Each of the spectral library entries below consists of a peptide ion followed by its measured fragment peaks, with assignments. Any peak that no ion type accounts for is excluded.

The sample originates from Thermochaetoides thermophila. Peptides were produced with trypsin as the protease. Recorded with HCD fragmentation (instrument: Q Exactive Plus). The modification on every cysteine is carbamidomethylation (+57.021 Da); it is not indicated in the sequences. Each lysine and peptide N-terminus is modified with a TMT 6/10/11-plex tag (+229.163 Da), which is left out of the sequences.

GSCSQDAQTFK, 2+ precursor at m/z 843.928
230.170 76 tag ion
287.190 14 b1
374.222 10 b2
376.275 40 y1
506.257 8 a3
523.343 27 y2
534.253 12 b3
593.291 7 a4
621.284 11 b4
624.391 30 y3
721.347 5 a5
749.345 13 b5
752.449 16 y4
823.486 62 y5
834.922 42 p-18(2+)
835.417 52 p-17(2+)
864.370 100 b6
935.406 17 b7
938.515 21 y6
1035.469 7 a8
1063.466 33 b8
1066.571 10 y7
1153.604 13 y8
1164.511 19 b9
1311.579 11 b10
1313.628 7 y9
1400.669 11 y10
Confidence in the match: almost certain, 99%

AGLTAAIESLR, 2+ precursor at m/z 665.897
158.092 10 y1-17
175.118 75 y1
230.170 63 tag ion
271.176 13 y2-17
273.211 20 a1
301.207 29 b1
330.234 6 a2
358.207 8 y3-17
358.229 33 b2
375.234 52 y3
443.316 14 a3
471.312 37 b3
487.249 6 y4-17
572.359 21 b4
643.396 49 b5
656.892 28 p-18(2+)
686.442 6 a6
688.396 7 y6
714.433 100 b6
759.434 22 y7
827.518 47 b7
860.481 41 y8
928.562 6 a8
956.560 54 b8
973.566 10 y9
1015.596 6 a9
1025.579 17 b9-18
1030.586 71 y10
1043.590 31 b9
1138.665 12 b10-18
Confidence in the match: almost certain, 99%

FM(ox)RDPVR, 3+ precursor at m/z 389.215
112.087 8 imm. R-17
120.080 9 imm. F
158.092 8 y1-17
175.118 47 y1
186.123 7 y3(2+)
230.170 22 tag ion
257.160 4 y2-17
274.186 7 y2
321.685 3 y5(2+)
349.243 51 a1
353.229 5 y3-18
354.212 8 y3-17
367.883 100 p-64(3+)
371.239 97 y3
377.237 18 b1
398.202 5 b4(2+)
460.275 11 b2-64
468.254 3 y4-18
486.266 8 y4
Confidence in the match: almost certain, 99%

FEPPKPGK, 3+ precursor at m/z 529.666
230.170 42 tag ion
349.243 6 a1
376.275 33 y1
377.237 17 b1
433.297 5 y2
478.285 10 a2
492.833 13 y5(2+)
506.280 50 b2
541.359 100 y6(2+)
552.369 4 internal PPK
596.876 7 y7-18(2+)
603.332 4 b3
605.880 12 y7(2+)
Confidence in the match: almost certain, 99%